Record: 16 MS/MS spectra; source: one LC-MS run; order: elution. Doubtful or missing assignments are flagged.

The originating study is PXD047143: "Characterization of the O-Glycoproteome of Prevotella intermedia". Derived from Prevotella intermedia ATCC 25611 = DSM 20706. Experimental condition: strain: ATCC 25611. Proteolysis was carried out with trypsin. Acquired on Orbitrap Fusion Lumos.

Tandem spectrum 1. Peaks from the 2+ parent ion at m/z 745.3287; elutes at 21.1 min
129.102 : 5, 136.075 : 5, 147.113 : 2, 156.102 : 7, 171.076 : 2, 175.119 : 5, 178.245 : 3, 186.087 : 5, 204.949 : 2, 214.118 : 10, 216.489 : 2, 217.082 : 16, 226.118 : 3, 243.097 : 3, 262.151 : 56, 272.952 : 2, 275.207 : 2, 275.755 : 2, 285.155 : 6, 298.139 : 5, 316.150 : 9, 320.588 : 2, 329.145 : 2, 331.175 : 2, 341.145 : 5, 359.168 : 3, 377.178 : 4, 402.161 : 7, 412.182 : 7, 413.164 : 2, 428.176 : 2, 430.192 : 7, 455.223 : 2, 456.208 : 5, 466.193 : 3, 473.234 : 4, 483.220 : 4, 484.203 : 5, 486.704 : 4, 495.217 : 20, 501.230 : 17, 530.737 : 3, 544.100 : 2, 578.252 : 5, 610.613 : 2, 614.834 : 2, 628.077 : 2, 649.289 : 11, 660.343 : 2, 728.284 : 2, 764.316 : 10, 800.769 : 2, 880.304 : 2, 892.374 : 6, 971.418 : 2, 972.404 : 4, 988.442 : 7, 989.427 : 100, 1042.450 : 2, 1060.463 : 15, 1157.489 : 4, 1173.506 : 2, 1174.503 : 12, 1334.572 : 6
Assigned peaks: y9 = 989.427, y2 = 262.151, y9++ = 495.217, b5 = 501.230, b2 = 217.082, y10 = 1060.463, y11 = 1174.503, y6 = 649.289, int VN = 214.118, y7 = 764.316, b3 = 316.150, int QDAS = 402.161, b4 = 430.192, b4-H2O = 412.182, y8 = 892.374, int VNA = 285.155, int NA = 186.087, y1 = 175.119, int PQD = 341.145, b3-H2O = 298.139, y5 = 578.252, b5-NH3 = 484.203, a5 = 473.234, b5-H2O = 483.220, y9-NH3++ = 486.704, y11-NH3 = 1157.489, y3 = 377.178, y9-NH3 = 972.404, int PQ = 226.118, y10++ = 530.737, y3-H2O = 359.168, y9-H2O = 971.418, y10-H2O = 1042.450, int DVN = 329.145, b4-NH3 = 413.164
Putative peptide: TDVNAPQDASNN[Deamidated]SR [high, 98%]
Explained intensity: 81%

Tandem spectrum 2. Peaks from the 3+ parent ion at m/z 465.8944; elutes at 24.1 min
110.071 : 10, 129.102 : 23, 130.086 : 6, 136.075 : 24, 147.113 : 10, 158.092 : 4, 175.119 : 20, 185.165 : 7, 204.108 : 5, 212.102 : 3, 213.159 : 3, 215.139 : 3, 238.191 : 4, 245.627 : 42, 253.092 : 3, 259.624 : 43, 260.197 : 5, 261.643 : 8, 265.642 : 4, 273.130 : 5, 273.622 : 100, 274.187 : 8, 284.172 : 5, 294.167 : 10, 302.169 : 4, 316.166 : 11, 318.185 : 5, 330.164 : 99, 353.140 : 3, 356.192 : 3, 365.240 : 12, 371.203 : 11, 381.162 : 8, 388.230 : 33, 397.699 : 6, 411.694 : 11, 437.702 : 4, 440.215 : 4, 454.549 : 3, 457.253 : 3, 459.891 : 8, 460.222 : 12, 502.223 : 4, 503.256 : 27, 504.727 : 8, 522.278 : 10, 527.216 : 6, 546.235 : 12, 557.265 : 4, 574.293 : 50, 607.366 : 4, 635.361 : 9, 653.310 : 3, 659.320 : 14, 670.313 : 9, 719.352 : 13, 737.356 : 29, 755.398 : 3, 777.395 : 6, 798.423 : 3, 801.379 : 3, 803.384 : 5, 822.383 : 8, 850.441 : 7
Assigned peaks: b4++ = 273.622, b5++ = 330.164, y5 = 574.293, y3 = 388.230, y6 = 737.356, y4 = 503.256, Imm-Y = 136.075, y1 = 175.119, b5 = 659.320, y6-H2O = 719.352, a3 = 365.240, b4 = 546.235, parent-NH3+++ = 460.222, y3-NH3 = 371.203, b6++ = 411.694, b2 = 294.167, Imm-H = 110.071, parent-H2O+++ = 459.891, b6 = 822.383, y2 = 274.187, b8++ = 504.727, y7 = 850.441, y1-NH3 = 158.092, y5-NH3 = 557.265, y8++ = 502.223
Putative peptide: HRVELYADNVR with an aluminium ion in place of three protons (+23.958 Da); the site is not settled [fairly high, 90%]

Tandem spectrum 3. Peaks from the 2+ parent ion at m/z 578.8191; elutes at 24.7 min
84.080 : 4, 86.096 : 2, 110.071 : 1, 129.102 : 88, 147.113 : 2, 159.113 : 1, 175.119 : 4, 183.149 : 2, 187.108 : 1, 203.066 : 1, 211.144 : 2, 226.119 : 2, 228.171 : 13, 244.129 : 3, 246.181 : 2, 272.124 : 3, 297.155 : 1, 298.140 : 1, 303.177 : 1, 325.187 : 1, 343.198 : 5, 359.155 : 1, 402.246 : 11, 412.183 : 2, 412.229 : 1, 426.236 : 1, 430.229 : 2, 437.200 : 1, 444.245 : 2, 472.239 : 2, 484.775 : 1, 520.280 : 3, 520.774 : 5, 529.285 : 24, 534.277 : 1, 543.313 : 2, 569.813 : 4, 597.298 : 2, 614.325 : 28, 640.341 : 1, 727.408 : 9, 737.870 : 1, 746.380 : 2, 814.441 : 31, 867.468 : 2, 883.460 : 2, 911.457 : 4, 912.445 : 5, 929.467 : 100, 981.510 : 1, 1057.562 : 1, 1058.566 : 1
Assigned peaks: y8 = 929.467, y7 = 814.441, y5 = 614.325, y9++ = 529.285, b2 = 228.171, y3 = 402.246, y6 = 727.408, y8-NH3 = 912.445, b3 = 343.198, y9-NH3++ = 520.774, Imm-K-NH3 = 84.080, y1 = 175.119, parent-H2O++ = 569.813, y8-H2O = 911.457, int KN[Deamidated] = 244.129, y9-H2O++ = 520.280, y5-NH3 = 597.298, int KN[Deamidated]SL = 444.245, b5 = 543.313, b4 = 430.229, b2-NH3 = 211.144, Imm-L/I = 86.096, y9 M+1 = 1058.566, b3-H2O = 325.187, int N[Deamidated]S = 203.066, y2 = 303.177, y9 = 1057.562
Putative peptide: VKN[Deamidated]SLPDVQR [high, 99%]
Explained intensity: 68%

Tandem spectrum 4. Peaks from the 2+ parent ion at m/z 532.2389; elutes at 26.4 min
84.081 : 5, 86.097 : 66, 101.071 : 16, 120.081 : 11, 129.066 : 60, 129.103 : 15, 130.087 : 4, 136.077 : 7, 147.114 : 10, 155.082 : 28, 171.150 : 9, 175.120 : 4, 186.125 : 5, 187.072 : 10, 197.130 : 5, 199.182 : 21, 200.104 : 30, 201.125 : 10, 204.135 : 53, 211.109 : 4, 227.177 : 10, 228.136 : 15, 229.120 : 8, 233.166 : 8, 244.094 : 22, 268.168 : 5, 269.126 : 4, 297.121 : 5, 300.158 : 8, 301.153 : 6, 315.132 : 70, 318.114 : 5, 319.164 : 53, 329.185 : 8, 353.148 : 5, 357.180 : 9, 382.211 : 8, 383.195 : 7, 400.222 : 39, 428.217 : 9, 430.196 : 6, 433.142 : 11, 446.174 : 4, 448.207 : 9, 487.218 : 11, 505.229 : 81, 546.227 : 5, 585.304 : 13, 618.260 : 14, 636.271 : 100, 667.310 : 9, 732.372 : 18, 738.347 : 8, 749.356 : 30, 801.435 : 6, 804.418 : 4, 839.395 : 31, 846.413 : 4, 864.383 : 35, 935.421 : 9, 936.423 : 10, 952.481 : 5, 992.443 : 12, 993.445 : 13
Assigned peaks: y6 = 636.271, y5 = 505.229, b4 = 315.132, Imm-L/I = 86.097, b2 = 129.066, y2 = 204.135, y3 = 319.164, a5 = 400.222, y8 = 864.383, b3 = 200.104, y7 = 749.356, int GAD = 244.094, a2 = 101.071, y1-H2O = 129.103, y6-H2O = 618.260, y10 M+1 = 993.445, y10 = 992.443, int MGEN[Deamidated] = 433.142, y5-H2O = 487.218, y9 M+1 = 936.423, int AD = 187.072, int DI-CO = 201.125, y1 = 147.114, int GADI = 357.180, y4 = 448.207, b5 = 428.217, y9 = 935.421, int ADI = 300.158, int DI = 229.120, y4-H2O = 430.196, y3-H2O = 301.153, y2-H2O = 186.125, Imm-K-NH3 = 84.081, int MGE = 318.114, b4-H2O = 297.121, y1-NH3 = 130.087
Putative peptide: AGADIMGEN[Deamidated]GK [high, 99%]
Explained intensity: 76%

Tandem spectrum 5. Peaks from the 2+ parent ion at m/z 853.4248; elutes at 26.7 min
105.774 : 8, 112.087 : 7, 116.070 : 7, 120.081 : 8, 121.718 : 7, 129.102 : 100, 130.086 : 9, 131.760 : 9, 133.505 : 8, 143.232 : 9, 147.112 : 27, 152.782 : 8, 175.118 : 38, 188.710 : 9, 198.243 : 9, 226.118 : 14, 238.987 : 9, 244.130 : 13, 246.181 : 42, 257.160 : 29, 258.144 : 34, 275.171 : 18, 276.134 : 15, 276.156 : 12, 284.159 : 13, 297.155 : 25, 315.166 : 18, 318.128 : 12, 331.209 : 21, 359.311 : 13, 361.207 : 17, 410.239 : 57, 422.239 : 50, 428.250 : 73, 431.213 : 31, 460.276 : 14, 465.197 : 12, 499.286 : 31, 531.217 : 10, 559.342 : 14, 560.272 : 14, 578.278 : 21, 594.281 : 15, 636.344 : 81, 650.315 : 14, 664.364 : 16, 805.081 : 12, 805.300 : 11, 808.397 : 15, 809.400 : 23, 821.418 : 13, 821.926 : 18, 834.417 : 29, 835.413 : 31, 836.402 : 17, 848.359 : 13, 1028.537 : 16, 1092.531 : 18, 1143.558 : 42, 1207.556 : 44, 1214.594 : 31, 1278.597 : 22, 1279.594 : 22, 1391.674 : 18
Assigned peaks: y1-H2O = 129.102, b4 = 428.250, b4-H2O = 410.239, y11 = 1207.556, y2 = 246.181, y11-CH4SO = 1143.558, b5 = 499.286, y12-CH4SO = 1214.594, y1 = 147.112, b3-H2O = 297.155, y12 M+1 = 1279.594, y12 = 1278.597, b3 = 315.166, y13 = 1391.674, y10 = 1092.531, parent-CH4SO++ M+1 = 821.926, y3 = 361.207, y10-CH4SO = 1028.537, y4 = 460.276, y5 = 559.342, parent-CH4SO++ = 821.418, y1-NH3 = 130.086
Putative peptide: ADKLAN[Deamidated]GSNQM[Oxidation]VVDVK [high, 98%]
Explained intensity: 47%

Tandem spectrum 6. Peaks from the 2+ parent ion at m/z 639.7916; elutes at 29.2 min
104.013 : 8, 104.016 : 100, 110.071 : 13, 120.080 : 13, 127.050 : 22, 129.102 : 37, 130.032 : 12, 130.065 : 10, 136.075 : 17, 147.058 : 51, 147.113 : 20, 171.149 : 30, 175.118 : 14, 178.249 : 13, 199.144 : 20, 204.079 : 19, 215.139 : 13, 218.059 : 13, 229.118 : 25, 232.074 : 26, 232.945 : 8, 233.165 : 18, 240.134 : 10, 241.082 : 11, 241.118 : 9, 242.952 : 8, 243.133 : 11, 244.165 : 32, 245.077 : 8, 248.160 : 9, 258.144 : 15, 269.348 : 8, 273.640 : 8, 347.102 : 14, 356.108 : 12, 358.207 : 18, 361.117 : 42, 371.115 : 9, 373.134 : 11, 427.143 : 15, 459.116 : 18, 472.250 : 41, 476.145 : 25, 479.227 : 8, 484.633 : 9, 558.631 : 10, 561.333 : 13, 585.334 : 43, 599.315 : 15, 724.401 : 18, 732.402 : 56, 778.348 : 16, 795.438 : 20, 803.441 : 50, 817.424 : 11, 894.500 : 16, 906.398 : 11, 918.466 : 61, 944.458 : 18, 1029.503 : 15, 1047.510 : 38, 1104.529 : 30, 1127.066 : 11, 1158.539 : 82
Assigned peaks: y8 = 918.466, y6 = 732.402, a1 = 147.058, y7 = 803.441, y5 = 585.334, b3 = 361.117, y4 = 472.250, y9 = 1047.510, y1-H2O = 129.102, y2 = 244.165, y10 = 1104.529, b2 = 232.074, b4 = 476.145, y1 = 147.113, a2 = 204.079, y3 = 358.207, y9-H2O = 1029.503, Imm-F = 120.080, int GEDA = 373.134, int ED = 245.077
Putative peptide: C[Propionamide]GEDAFINNPK [fairly high, 90%]
Explained intensity: 46%

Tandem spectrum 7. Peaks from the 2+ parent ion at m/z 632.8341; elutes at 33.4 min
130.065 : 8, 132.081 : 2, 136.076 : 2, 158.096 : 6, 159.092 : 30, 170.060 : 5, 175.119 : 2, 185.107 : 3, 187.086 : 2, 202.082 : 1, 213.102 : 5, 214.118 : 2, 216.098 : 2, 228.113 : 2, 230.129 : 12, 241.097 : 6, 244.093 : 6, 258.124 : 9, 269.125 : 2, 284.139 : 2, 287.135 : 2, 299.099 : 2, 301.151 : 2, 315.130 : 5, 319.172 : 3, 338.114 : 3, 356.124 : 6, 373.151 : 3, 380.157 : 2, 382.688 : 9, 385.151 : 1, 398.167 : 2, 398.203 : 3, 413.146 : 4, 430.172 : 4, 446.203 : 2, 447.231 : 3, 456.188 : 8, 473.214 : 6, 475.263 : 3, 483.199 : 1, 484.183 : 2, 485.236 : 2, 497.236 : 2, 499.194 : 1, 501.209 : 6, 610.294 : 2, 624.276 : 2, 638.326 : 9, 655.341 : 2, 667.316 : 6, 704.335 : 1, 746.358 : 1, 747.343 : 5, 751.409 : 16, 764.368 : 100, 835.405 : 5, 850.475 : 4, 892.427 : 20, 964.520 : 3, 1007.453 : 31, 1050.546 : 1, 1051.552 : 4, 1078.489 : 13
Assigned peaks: y6 = 751.409, y5 = 638.326, y7 = 850.475, y9 = 1051.552, y8 = 964.520, y4 = 475.263, Imm-Y = 136.076, b4 = 301.151, y1 = 175.119, b5-NH3 = 398.167, b6-NH3 = 497.236, b3 = 214.118
Putative peptide: GGVSNVLYSNVR [fairly high, 90%]
Explained intensity: 12% | Peptide ends: one end was not made by the enzyme

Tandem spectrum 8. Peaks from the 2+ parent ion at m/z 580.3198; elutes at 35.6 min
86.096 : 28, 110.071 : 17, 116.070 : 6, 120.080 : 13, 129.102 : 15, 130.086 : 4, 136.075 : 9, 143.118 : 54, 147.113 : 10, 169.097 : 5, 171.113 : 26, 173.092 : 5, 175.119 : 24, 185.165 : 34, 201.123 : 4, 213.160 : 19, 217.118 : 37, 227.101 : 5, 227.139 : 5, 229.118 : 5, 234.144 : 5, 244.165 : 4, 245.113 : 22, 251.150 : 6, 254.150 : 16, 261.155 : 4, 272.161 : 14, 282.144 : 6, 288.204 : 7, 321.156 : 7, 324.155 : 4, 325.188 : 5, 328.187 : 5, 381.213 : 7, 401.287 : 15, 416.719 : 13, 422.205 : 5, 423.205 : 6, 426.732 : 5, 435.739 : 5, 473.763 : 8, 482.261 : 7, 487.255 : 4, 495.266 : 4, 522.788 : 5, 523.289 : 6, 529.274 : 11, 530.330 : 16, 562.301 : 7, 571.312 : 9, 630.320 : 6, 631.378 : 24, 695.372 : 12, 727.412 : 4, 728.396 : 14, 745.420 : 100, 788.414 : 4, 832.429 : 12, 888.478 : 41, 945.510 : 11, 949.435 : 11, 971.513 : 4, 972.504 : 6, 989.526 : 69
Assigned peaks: y6 = 745.420, y8 = 989.526, a2 = 143.118, y7 = 888.478, int TE[Methyl]-CO = 217.118, Imm-L/I = 86.096, b2 = 171.113, y1 = 175.119, y5 = 631.378, int TE[Methyl] = 245.113, y4 = 530.330, b3-H2O = 254.150, y3 = 401.287, y6-NH3 = 728.396, b3 = 272.161, parent-H2O++ = 571.312, y2 = 288.204, y8-NH3 = 972.504, int TE[Methyl]-H2O = 227.101, y7-H2O++ = 435.739, y8++ = 495.266, y8-H2O = 971.513, a3 = 244.165, y6-H2O = 727.412
Putative peptide: GITE[Methyl]NTELIR [fairly high, 90%]
Explained intensity: 62%

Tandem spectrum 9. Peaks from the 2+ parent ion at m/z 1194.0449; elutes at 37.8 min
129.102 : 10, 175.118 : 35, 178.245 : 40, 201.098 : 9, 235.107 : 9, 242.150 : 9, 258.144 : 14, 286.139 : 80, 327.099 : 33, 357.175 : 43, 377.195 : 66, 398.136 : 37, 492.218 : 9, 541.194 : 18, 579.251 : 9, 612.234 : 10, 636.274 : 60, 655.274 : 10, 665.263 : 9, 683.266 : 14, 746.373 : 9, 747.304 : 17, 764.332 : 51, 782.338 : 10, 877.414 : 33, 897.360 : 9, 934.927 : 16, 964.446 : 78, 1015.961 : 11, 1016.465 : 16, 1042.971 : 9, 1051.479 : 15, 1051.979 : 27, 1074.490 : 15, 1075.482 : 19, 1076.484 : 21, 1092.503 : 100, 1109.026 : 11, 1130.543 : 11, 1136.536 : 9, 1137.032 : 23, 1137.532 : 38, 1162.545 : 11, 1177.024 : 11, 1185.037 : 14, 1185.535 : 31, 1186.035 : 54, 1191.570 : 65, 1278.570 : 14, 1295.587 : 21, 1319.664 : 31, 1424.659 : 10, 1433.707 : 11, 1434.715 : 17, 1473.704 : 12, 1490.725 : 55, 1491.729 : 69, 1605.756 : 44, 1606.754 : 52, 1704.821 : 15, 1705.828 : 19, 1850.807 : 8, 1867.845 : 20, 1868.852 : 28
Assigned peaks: y10 = 1092.503, b3 = 286.139, y9 = 964.446, y14 M+1 = 1491.729, y3 = 377.195, y11 = 1191.570, y6 = 636.274, y14 = 1490.725, parent-NH3++ M+1 = 1186.035, y15 M+1 = 1606.754, y7 = 764.332, y15 = 1605.756, b4 = 357.175, int AYM[Dioxidation] = 398.136, y1 = 175.118, int YM[Dioxidation] = 327.099, y8 = 877.414, y12 = 1319.664, parent-NH3++ = 1185.535, y17 M+1 = 1868.852, y19++ M+1 = 1051.979, b12 = 1295.587, y10-NH3 M+1 = 1076.484, y17 = 1867.845, y16 M+1 = 1705.828, y10-NH3 = 1075.482, int YM[Dioxidation]VD = 541.194, y13 M+1 = 1434.715, y7-NH3 = 747.304, y18++ M+1 = 1016.465, y16 = 1704.821, y19++ = 1051.479, y10-H2O = 1074.490, b6 = 683.266, b12-NH3 = 1278.570, parent-H2O++ = 1185.037, a3 = 258.144, y14-NH3 = 1473.704, y18++ = 1015.961, y13 = 1433.707, b7 = 782.338, a6 = 655.274, int LQ = 242.150, y4 = 492.218, int AY = 235.107, b8 = 897.360, y5 = 579.251, y21++ = 1136.536, y19-NH3++ = 1042.971
Putative peptide: DGLAYM[Dioxidation]VDGNKVQSLQGSDMAR [fairly high, 90%]
Explained intensity: 87%

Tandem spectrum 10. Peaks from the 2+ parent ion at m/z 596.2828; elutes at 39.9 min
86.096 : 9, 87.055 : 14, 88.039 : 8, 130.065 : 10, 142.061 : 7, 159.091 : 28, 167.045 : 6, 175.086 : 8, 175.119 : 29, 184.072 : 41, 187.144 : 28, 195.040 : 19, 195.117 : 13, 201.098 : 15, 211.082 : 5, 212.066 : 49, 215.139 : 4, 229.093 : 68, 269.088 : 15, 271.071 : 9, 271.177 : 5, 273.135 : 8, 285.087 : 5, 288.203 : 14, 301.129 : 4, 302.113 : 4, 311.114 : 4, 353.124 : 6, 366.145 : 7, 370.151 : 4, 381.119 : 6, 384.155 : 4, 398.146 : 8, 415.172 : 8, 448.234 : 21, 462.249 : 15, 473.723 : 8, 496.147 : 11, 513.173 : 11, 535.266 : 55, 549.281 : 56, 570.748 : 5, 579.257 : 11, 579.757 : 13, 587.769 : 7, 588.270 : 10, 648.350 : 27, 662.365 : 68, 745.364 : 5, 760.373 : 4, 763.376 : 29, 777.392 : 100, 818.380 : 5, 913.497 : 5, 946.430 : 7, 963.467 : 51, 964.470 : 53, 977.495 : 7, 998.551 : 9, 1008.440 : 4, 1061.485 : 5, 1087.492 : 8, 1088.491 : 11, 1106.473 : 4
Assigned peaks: y6 = 777.392, y5 = 662.365, b2 = 229.093, y4 = 549.281, y7 M+1 = 964.470, y7 = 963.467, b2-NH3 = 212.066, y1 = 175.119, Imm-W = 159.091, y3 = 462.249, a2 = 201.098, y2 = 288.203, a1 = 87.055, b4-NH3 = 513.173, Imm-L/I = 86.096, b3 = 415.172, b3-NH3 = 398.146, int NW-CO = 273.135, Imm-D = 88.039, y7-NH3++ = 473.723, parent-NH3++ = 587.769, b2-H2O = 211.082, y2-NH3 = 271.177, y6-NH3 = 760.373, int WD = 302.113, int NW = 301.129
Putative peptide: NNWDLSC[Propionamide]LR [fairly high, 90%]
Explained intensity: 59%

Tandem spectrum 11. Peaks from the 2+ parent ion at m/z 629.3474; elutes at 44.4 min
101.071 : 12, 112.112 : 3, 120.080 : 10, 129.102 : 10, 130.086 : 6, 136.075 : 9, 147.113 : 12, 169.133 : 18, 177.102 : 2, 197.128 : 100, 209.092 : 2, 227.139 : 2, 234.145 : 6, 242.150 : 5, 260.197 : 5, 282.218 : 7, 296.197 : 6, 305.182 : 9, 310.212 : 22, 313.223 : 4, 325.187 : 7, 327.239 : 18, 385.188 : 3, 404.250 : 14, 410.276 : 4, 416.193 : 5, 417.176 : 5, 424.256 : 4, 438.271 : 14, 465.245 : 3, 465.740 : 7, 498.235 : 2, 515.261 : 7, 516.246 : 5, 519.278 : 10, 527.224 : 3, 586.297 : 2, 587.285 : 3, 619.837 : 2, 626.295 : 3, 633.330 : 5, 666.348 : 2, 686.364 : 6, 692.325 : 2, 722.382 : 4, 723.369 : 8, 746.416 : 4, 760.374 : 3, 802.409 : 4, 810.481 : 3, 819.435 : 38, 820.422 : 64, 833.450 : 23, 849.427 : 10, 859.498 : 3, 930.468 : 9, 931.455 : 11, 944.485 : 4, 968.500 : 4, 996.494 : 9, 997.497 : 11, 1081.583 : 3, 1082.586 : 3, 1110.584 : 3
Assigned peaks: y1 = 147.113, b8 M+1 = 997.497, y1-H2O = 129.102, Imm-F = 120.080, b7 = 849.427, b8 = 996.494, Imm-Y = 136.075, b6 = 686.364, y1-NH3 = 130.086, y2 = 260.197, a8 = 968.500, parent-NH3++ = 619.837
Putative peptide: GRDMILYFLK with an M+2 precursor [low, 50%]

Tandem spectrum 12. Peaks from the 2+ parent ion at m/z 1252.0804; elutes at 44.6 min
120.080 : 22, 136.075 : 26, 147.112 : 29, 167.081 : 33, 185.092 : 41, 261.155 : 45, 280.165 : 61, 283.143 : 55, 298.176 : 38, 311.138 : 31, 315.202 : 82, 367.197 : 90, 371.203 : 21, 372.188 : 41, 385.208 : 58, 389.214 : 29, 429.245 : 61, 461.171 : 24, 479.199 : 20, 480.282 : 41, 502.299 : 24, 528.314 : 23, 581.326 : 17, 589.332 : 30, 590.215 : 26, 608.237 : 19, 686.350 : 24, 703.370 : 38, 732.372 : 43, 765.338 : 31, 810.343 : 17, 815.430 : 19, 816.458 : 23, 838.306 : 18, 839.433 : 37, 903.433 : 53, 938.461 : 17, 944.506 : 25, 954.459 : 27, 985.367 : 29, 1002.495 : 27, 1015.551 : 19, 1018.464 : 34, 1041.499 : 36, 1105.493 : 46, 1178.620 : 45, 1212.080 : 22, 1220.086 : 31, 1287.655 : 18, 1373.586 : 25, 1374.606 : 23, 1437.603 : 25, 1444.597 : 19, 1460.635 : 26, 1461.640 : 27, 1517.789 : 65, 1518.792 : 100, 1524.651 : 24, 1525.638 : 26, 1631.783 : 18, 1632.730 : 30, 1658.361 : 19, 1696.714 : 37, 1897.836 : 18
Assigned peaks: y3 = 315.202, y4 = 429.245, int PSLS = 385.208, a2 = 283.143, y9 = 903.433, y11 = 1105.493, y7 = 732.372, y3-NH3 = 298.176, y9-CH4SO = 839.433, y11-CH4SO = 1041.499, y10 = 1018.464, b2 = 311.138, y1 = 147.112, y10-CH4SO = 954.459, Imm-Y = 136.075, y5 = 528.314, Imm-F = 120.080
Putative peptide: FYPSLSITASSGWSN[Deamidated]GNGM[Oxidation]VNPAK with an M+1 precursor [fairly high, 85%]
Explained intensity: 33%

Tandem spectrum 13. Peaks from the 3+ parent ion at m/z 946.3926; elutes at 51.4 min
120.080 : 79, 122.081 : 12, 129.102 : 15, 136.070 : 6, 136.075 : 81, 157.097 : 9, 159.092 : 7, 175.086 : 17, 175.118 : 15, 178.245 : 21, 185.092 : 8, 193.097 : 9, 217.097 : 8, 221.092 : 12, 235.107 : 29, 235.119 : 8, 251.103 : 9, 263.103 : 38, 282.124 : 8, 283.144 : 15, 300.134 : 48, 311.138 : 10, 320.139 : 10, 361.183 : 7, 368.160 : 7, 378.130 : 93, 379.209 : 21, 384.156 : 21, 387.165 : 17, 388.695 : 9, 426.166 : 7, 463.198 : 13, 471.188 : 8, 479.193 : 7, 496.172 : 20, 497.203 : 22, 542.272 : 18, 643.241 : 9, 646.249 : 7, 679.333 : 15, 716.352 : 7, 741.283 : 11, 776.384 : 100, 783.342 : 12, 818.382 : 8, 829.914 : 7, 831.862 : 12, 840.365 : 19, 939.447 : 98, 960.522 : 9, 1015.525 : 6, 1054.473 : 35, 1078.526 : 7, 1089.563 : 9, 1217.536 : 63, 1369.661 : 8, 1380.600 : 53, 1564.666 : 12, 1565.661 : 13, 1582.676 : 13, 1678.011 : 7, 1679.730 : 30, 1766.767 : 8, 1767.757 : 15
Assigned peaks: y6 = 776.384, y7 = 939.447, b3 = 378.130, Imm-Y = 136.075, Imm-F = 120.080, y9 = 1217.536, y10 = 1380.600, int PW[Oxidation] = 300.134, b2 = 263.103, y8 = 1054.473, y12 = 1679.730, a2 = 235.107, y3 = 379.209, int YGY = 384.156, y12++ = 840.365, y4 = 542.272, int SPW[Oxidation] = 387.165, int FY-CO = 283.144, y5 = 679.333, y1 = 175.118, y13 M+1 = 1767.757, y11 = 1582.676, y11-NH3 = 1565.661, int PW[Oxidation]Y = 463.198, y11-H2O = 1564.666, int YG = 221.092, int PW[Oxidation]YYD = 741.283, int FY = 311.138, y6++ = 388.695, int YS = 251.103, int SP-CO = 157.097, int YG-CO = 193.097, int GYYS = 471.188, y13 = 1766.767, int PH = 235.119, int SP = 185.092, Imm-W = 159.092, int FYG = 368.160, int DFY = 426.166
Putative peptide: FDDFYGYYSPW[Oxidation]YYDYPHYGFR [fairly high, 90%]
Explained intensity: 80%

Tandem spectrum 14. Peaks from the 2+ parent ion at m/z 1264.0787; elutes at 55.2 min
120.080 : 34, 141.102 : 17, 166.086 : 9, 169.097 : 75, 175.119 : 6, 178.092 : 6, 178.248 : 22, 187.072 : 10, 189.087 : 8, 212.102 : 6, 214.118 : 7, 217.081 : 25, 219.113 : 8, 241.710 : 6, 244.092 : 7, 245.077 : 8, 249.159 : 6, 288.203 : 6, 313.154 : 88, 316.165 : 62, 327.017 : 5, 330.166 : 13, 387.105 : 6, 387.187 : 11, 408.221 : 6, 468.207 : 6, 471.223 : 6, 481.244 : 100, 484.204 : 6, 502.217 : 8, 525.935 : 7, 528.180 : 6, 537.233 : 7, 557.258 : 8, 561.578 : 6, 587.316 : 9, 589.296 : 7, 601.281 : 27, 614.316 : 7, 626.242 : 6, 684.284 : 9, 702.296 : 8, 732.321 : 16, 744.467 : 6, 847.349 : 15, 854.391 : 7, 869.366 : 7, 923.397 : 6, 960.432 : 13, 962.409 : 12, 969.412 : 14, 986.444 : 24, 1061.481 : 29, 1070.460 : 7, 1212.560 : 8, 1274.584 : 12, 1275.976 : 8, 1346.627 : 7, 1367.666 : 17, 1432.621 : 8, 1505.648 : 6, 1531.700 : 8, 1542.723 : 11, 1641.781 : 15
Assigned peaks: y4 = 481.244, y2 = 313.154, int PAF = 316.165, Imm-F = 120.080, b2 = 217.081, b10 = 986.444, b10-NH3 = 969.412, b3 = 330.166, b4 = 387.187, y1 = 166.086, b7-H2O = 684.284, int KEDE = 502.217, a2 = 189.087, y10 = 1212.560, b7 = 702.296, b9-H2O = 869.366, int GEG = 244.092, b11-NH3 = 1070.460
Putative peptide: SELGEGEANVTLDMKEDEVPAFF [fairly high, 90%]
Explained intensity: 47% | Peptide ends: one end was not made by the enzyme

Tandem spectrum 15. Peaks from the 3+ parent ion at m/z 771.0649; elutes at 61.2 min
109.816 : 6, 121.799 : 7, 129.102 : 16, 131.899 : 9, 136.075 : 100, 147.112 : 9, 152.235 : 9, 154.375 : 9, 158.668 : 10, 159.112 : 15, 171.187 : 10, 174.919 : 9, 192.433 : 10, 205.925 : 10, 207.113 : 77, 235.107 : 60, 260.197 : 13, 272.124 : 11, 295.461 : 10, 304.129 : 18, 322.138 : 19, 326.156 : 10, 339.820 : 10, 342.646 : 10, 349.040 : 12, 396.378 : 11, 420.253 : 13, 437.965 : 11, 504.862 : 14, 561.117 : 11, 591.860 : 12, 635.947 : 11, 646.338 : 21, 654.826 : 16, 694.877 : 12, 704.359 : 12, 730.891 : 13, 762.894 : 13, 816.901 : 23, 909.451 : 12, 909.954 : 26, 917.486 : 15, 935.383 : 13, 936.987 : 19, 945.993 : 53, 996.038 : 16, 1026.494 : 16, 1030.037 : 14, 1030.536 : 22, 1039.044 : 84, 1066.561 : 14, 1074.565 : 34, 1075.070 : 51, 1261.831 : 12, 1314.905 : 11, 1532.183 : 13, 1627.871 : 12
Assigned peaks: Imm-Y = 136.075, y20++ = 1039.044, a2 = 207.113, b2 = 235.107, y18++ = 945.993, y20-NH3++ = 1030.536, b3 = 322.138, y18-H2O++ = 936.987, b3-H2O = 304.129, y1-H2O = 129.102, y12++ = 654.826, y17++ = 917.486, y20-H2O++ = 1030.037, y2 = 260.197, y13++ = 704.359, int VGD = 272.124, y6++ = 342.646, y1 = 147.112
Putative peptide: YASVGDVIVVAVQNVIPSSDIK with a calcium ion in place of two protons (+37.947 Da) (unlocalised) [low, 40%]

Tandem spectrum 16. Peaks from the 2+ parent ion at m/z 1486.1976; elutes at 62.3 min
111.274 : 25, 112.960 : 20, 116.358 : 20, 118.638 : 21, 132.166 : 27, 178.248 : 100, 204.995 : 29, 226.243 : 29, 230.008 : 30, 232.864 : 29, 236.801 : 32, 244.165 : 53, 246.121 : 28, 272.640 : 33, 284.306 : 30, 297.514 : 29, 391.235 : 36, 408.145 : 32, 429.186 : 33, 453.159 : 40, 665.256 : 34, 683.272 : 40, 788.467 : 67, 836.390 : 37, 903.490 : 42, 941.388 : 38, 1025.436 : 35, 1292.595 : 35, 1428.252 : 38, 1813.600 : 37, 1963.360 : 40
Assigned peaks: y7 = 788.467, y2 = 244.165, y8 = 903.490, b4 = 453.159, b6 = 683.272, y3 = 391.235, b6-H2O = 665.256
Putative peptide: YSSDVMIPAFLNSYTSM[Oxidation]SGN[Deamidated]GLNIFPK with an M+1 precursor [low, 55%]